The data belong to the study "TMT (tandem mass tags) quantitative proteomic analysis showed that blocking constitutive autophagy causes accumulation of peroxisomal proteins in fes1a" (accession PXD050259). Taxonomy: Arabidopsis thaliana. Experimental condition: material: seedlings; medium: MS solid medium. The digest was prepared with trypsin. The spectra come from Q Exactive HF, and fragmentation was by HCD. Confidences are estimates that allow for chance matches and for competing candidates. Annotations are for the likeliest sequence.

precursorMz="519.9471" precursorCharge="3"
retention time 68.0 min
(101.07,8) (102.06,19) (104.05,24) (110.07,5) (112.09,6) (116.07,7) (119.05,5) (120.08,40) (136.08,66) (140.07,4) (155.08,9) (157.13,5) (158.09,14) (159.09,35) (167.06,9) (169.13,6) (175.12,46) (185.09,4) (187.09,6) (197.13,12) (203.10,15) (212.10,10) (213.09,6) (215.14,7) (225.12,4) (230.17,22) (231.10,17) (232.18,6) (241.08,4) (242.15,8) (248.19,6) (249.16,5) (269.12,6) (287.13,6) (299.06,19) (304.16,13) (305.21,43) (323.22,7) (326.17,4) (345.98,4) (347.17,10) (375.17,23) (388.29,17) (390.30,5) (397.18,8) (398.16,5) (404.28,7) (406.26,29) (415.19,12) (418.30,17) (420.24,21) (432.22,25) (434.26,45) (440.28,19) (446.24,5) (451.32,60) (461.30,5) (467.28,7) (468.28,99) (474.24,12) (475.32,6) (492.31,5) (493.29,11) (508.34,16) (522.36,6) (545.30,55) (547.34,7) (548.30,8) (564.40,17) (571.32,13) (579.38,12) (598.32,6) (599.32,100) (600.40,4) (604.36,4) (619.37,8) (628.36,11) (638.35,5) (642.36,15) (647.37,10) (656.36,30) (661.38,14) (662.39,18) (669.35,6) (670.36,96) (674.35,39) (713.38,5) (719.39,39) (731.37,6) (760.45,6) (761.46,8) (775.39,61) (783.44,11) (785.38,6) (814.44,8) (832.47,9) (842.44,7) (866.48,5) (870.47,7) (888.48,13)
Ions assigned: 175.12 (y1 +R), 304.16 (y2 +E), 432.22 (y3 +Q), 545.30 (y4 +L), 674.35 (y5 +E), 775.39 (y6 +T), 888.48 (y7 +L), 468.28 (b1 +(tmtpro)-Y), 599.32 (b2 +M), 670.36 (b3 +A), 783.44 (b4 +L), 158.09 (y1-NH3), 287.13 (y2-NH3), 415.19 (y3-NH3), 870.47 (y7-H2O), 866.48 (b5-H2O), 440.28 (a1), 571.32 (a2), 642.36 (a3), 197.13 (int LT-H2O), 203.10 (int TE-CO), 213.09 (int TE-H2O), 215.14 (int LT), 231.10 (int TE), 242.15 (int LQ), 101.07 (imm Q), 102.06 (imm E), 104.05 (imm M), 112.09 (imm R-NH3), 136.08 (imm Y), 305.21 (whole tag)
Match: (tmtpro)-YMALTELQER (prob. 99%)
Chemical formula: C62[13C]7H113N15[15N]2O21S | Calculated mass: 1556.8193 Da | Mass error: +0.1 ppm | Explained intensity: 52% | Bonds covered: 9 of 9